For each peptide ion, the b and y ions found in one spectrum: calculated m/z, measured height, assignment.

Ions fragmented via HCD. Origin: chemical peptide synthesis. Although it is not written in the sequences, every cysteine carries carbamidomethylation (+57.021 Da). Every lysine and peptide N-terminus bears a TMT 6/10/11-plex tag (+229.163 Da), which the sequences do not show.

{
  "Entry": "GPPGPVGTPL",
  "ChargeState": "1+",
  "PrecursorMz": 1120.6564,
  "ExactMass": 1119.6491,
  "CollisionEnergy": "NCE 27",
  "msms": [[287.192, 70, "b1"], [384.244, 100, "b2"], [481.297, 10, "b3"], [538.319, 180, "b4"], [583.345, 30, "y6"], [635.371, 20, "b5"], [640.366, 30, "y7"], [734.440, 300, "b6"], [737.419, 110, "y8"], [791.461, 150, "b7"], [834.472, 1000, "y9"], [892.509, 950, "b8"]]
}

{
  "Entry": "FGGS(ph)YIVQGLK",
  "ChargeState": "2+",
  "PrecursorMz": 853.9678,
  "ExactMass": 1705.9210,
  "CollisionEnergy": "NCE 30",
  "msms": [[376.276, 1000, "y1"], [377.239, 410, "b1"], [489.360, 160, "y2"], [491.282, 130, "b3"], [546.381, 540, "y3"], [674.440, 610, "y4"], [773.508, 520, "y5"], [886.592, 240, "y6"], [934.427, 200, "b6"], [1033.496, 190, "b7"], [1049.656, 480, "y7"], [1161.554, 210, "b8"]]
}

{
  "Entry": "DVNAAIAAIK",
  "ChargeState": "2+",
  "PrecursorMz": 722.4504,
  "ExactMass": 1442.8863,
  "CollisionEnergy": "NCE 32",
  "msms": [[345.197, 730, "b1"], [376.276, 1000, "y1"], [444.266, 410, "b2"], [489.360, 430, "y2"], [558.308, 440, "b3"], [560.397, 500, "y3"], [629.346, 520, "b4"], [631.434, 820, "y4"], [700.383, 870, "b5"], [744.518, 420, "y5"], [813.467, 610, "b6"], [815.555, 340, "y6"], [884.504, 410, "b7"], [886.592, 180, "y7"], [955.541, 410, "b8"], [1000.635, 250, "y8"], [1068.625, 220, "b9"], [1099.704, 140, "y9"]]
}

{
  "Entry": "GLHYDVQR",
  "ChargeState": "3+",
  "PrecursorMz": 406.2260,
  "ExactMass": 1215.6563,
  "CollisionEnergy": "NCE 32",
  "msms": [[175.119, 300, "y1"], [269.171, 240, "b3^2"], [287.192, 240, "b1"], [303.178, 90, "y2"], [350.703, 20, "b4^2"], [400.276, 1000, "b2"], [402.246, 420, "y3"], [408.216, 250, "b5^2"], [409.201, 100, "y6^2"], [457.750, 10, "b6^2"], [517.273, 510, "y4"], [537.335, 320, "b3"], [680.336, 430, "y5"], [815.425, 20, "b5"]]
}

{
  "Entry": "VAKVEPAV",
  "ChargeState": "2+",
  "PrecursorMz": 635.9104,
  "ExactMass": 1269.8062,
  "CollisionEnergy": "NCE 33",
  "msms": [[189.123, 20, "y2"], [286.176, 150, "y3"], [329.239, 90, "b1"], [400.276, 30, "b2"], [428.805, 110, "b4^2"], [493.326, 1000, "b5^2"], [541.852, 110, "b6^2"], [577.371, 290, "b7^2"], [757.534, 20, "b3"], [856.602, 20, "b4"], [871.545, 10, "y6"], [942.582, 40, "y7"], [985.645, 70, "b5"]]
}

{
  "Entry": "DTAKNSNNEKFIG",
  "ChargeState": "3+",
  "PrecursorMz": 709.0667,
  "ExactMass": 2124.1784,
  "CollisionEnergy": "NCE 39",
  "msms": [[345.197, 1000, "b1"], [437.774, 230, "b4^2"], [446.245, 330, "b2"], [494.795, 260, "b5^2"], [517.282, 320, "b3"], [538.311, 240, "b6^2"], [595.333, 300, "b7^2"], [652.354, 430, "b8^2"], [693.450, 520, "y4"], [716.875, 660, "b9^2"], [804.959, 160, "y10^2"], [822.492, 180, "y5"], [840.478, 100, "y11^2"], [891.002, 480, "y12^2"], [936.535, 180, "y6"], [988.583, 70, "b5"], [1050.578, 110, "y7"], [1137.610, 180, "y8"], [1251.653, 150, "y9"], [1303.701, 80, "b8"], [1432.743, 120, "b9"]]
}

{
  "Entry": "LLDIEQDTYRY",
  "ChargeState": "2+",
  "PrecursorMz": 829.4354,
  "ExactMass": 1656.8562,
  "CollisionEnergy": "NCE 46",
  "msms": [[182.081, 40, "y1"], [338.182, 120, "y2"], [343.254, 360, "b1"], [456.338, 130, "b2"], [501.246, 50, "y3"], [571.365, 1000, "b3"], [602.293, 240, "y4"], [684.449, 210, "b4"], [717.320, 20, "y5"], [813.492, 190, "b5"], [845.379, 50, "y6"], [941.551, 20, "b6"], [974.421, 20, "y7"], [1056.578, 60, "b7"], [1087.505, 100, "y8"], [1315.616, 20, "y10"]]
}

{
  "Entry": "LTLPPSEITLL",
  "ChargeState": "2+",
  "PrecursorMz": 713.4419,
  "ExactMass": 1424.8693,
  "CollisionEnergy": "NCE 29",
  "msms": [[132.102, 10, "y1"], [245.186, 180, "y2"], [343.254, 20, "b1"], [346.234, 70, "y3"], [444.302, 60, "b2"], [459.318, 30, "y4"], [557.386, 1000, "b3"], [654.439, 70, "b4"], [838.524, 130, "b6"], [869.498, 150, "y8"], [967.566, 470, "b7"], [1080.650, 210, "b8"], [1181.698, 130, "b9"]]
}

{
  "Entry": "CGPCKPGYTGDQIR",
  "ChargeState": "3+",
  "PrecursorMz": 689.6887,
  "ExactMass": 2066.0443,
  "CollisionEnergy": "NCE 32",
  "msms": [[175.119, 250, "y1"], [288.203, 20, "y2"], [390.201, 120, "b1"], [416.262, 410, "y3"], [447.222, 60, "b2"], [503.751, 10, "y9^2"], [531.289, 520, "y4"], [579.812, 20, "b6^2"], [588.310, 30, "y5"], [608.323, 60, "b7^2"], [682.380, 40, "y10^2"], [689.358, 1000, "y6"], [704.306, 30, "b4"], [740.378, 60, "b9^2"], [762.396, 10, "y11^2"], [768.889, 30, "b10^2"], [810.922, 80, "y12^2"], [826.402, 670, "b11^2"], [839.433, 210, "y13^2"], [852.421, 20, "y7"], [890.432, 250, "b12^2"], [909.442, 40, "y8"], [946.974, 130, "b13^2"], [1006.495, 240, "y9"], [1061.564, 20, "b5"]]
}

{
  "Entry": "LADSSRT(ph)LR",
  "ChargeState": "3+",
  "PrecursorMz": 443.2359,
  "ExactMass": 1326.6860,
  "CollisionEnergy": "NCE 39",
  "msms": [[175.119, 440, "y1"], [288.203, 280, "y2"], [343.254, 290, "b1"], [400.195, 40, "y6^2"], [414.291, 310, "b2"], [430.245, 110, "b6^2"], [529.318, 1000, "b3"], [616.350, 120, "b4"], [703.382, 50, "b5"]]
}

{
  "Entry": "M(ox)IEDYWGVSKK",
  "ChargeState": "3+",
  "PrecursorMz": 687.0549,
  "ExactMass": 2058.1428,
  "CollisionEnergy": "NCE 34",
  "msms": [[367.270, 70, "y2^2"], [376.276, 220, "y1"], [377.206, 130, "b1"], [410.786, 220, "y3^2"], [460.321, 90, "y4^2"], [488.831, 270, "y5^2"], [490.290, 30, "b2"], [581.871, 170, "y6^2"], [619.332, 40, "b3"], [663.403, 1000, "y7^2"], [720.916, 150, "y8^2"], [733.534, 50, "y2"], [734.359, 150, "b4"], [785.438, 130, "y9^2"], [820.566, 120, "y3"], [841.980, 170, "y10^2"], [897.423, 40, "b5"], [976.656, 100, "y5"], [1083.502, 10, "b6"], [1140.523, 20, "b7"], [1162.735, 30, "y6"]]
}

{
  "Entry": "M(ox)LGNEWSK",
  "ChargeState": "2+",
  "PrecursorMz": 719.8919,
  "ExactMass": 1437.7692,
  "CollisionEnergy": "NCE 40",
  "msms": [[376.276, 870, "y1"], [377.206, 300, "b1"], [463.308, 1000, "y2"], [490.290, 30, "b2"], [649.387, 620, "y3"], [661.354, 30, "b4"], [778.430, 180, "y4"], [790.397, 30, "b5"], [892.473, 110, "y5"], [949.494, 360, "y6"], [1062.578, 240, "y7"]]
}

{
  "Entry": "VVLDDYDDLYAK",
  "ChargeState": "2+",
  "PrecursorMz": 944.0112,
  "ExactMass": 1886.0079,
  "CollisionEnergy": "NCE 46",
  "msms": [[329.239, 1000, "b1"], [376.276, 250, "y1"], [428.307, 370, "b2"], [447.313, 180, "y2"], [541.391, 80, "b3"], [610.376, 80, "y3"], [656.418, 120, "b4"], [723.460, 40, "y4"], [771.445, 120, "b5"], [838.487, 20, "y5"], [1049.535, 20, "b7"], [1164.562, 50, "b8"]]
}

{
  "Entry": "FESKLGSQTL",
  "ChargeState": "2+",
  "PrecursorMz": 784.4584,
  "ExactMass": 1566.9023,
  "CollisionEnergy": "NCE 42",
  "msms": [[132.102, 110, "y1"], [233.150, 130, "y2"], [377.239, 790, "b1"], [506.281, 1000, "b2"], [531.821, 30, "y8^2"], [532.331, 340, "b5^2"], [560.842, 400, "b6^2"], [593.313, 490, "b3"], [604.358, 470, "b7^2"], [618.346, 30, "y6"], [668.387, 440, "b8^2"], [718.911, 130, "b9^2"], [950.571, 100, "b4"], [975.604, 80, "y7"], [1062.636, 180, "y8"], [1063.655, 100, "b5"], [1120.677, 50, "b6"], [1191.678, 110, "y9"], [1207.709, 40, "b7"]]
}